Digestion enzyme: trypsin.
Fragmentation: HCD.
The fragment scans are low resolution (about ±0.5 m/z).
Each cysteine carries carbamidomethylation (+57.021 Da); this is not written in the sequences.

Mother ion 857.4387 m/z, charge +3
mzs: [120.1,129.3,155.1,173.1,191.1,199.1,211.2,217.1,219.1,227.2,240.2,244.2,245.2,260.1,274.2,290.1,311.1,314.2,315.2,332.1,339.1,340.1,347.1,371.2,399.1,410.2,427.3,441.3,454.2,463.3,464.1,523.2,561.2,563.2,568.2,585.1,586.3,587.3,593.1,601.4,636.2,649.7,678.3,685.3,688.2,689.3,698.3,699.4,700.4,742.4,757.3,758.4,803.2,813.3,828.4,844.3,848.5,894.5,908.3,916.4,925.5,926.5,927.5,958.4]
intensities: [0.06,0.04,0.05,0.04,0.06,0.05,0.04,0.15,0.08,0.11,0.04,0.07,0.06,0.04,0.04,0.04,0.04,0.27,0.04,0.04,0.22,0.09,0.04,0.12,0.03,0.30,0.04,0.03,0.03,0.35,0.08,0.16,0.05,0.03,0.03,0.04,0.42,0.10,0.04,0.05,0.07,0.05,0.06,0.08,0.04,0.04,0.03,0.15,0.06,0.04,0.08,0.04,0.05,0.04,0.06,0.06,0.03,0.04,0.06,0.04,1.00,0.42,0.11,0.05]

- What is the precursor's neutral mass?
  First m/z − 1.00728, then × 3: 2569.294 Da.

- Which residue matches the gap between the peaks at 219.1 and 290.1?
  The distance between the peaks is 71.0, which fits the residue mass of alanine (A), 71.0.

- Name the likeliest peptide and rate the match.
  AFAGPEDDLDLGPFSLPELPLQTK
Confidence: near certain, 99%
Runners-up: none

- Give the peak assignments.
  120.1: imm. F
191.1: a2
219.1: b2
290.1: b3
347.1: b4
463.3: y8^2
586.3: y5
587.3: y5+i
685.3: y12^2
688.2: b7
699.4: y6
700.4: y6+i
803.2: b8
828.4: y7
916.4: b9
925.5: y8
926.5: y8+i